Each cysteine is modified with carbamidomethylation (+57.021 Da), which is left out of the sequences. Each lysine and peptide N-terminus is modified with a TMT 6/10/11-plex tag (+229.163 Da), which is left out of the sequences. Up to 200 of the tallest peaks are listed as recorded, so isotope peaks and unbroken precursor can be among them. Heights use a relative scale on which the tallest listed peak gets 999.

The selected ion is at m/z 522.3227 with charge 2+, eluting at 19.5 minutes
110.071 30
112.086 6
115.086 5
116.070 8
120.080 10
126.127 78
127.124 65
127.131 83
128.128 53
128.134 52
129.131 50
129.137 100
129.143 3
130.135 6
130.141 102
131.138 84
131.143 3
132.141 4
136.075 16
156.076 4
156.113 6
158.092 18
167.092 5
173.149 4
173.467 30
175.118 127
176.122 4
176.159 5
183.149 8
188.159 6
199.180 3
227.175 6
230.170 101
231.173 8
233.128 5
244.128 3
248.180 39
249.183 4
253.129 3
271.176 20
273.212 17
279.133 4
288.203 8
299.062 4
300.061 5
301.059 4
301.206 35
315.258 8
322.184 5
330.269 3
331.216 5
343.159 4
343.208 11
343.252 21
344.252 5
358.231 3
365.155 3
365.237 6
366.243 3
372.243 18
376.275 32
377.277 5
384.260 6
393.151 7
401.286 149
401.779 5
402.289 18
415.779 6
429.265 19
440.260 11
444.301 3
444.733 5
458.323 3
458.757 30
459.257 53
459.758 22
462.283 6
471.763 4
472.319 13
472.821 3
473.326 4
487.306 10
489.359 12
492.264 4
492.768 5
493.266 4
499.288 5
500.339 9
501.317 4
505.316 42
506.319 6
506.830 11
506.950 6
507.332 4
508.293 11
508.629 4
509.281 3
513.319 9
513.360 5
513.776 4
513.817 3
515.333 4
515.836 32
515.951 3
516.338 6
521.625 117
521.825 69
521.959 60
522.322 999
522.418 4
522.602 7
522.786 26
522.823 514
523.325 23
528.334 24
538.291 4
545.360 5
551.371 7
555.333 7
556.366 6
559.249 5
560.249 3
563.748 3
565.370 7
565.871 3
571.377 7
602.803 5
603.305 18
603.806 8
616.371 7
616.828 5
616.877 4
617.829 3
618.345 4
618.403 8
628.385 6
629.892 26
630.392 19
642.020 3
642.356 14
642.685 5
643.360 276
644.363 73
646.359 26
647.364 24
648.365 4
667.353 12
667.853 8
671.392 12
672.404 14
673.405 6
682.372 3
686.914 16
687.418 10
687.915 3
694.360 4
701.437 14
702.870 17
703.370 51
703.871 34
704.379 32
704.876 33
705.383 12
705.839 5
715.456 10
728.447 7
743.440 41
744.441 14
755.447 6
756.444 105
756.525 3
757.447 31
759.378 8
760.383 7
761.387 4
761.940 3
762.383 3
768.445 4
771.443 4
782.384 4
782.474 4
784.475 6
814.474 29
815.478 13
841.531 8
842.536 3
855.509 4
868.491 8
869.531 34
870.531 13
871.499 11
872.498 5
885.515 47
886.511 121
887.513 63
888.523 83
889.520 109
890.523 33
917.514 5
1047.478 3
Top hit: AAGVDLLR (high, 99%)
PTMs: only the fixed ones | Mass error: -2.8 ppm | Cleavages seen: 7 of 7 | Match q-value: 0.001 | Protein: Oxidoreductase-like protein (CTHT_0050220, G0SBG8) | Protein positions: 350-357 | Protein's organism: Chaetomium thermophilum | Measured neutral mass: 1042.631 Da
Annotated peaks: 522.32 is precursor++ | 643.36 is b5 | 401.29 is y3 | 175.12 is y1 | 756.44 is b6 | 130.14 is reporter ion | 230.17 is tag ion | 129.14 is reporter ion | 131.14 is reporter ion | 127.13 is reporter ion | 126.13 is reporter ion | 644.36 is b5 isotope | 127.12 is reporter ion | 128.13 is reporter ion | 128.13 is reporter ion | 129.13 is reporter ion | 743.44 is y7 | 301.21 is b1 | 869.53 is b7 | 757.45 is b6 isotope | 528.33 is b4 | 271.18 is y2-NH3 | 429.27 is b3 | 158.09 is y1-NH3 | 372.24 is b2 | 402.29 is y3 isotope | 273.21 is a1 | 672.40 is y6 | 744.44 is y7 isotope | 870.53 is b7 isotope | 513.32 is precursor-H2O++ | 500.34 is a4 | 841.53 is a7 | 288.20 is y2 | 231.17 is tag ion isotope | 728.45 is a6 | 384.26 is y3-NH3 | 673.41 is y6 isotope | 112.09 is imm. R-NH3 | 130.14 is reporter ion | 499.29 is y4-NH3 | 176.12 is y1 isotope | 343.16 is AGVD internal | 132.14 is reporter ion isotope | 513.82 is precursor-H2O++ isotope | 131.14 is reporter ion | 129.14 is reporter ion | 842.54 is a7 isotope

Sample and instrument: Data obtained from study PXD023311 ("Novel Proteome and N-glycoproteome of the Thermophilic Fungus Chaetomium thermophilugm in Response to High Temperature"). The biological material was derived from Thermochaetoides thermophila. The sample: strain: CGMCC 3.17990; material: mycelium; medium: CCM medium; time: 3 days growth; temperature: 30, 50 and 55 °C mixed in one TMT set; fraction: 9. The sample was digested using trypsin. Mass spectrometer Q Exactive Plus, fragmentation HCD.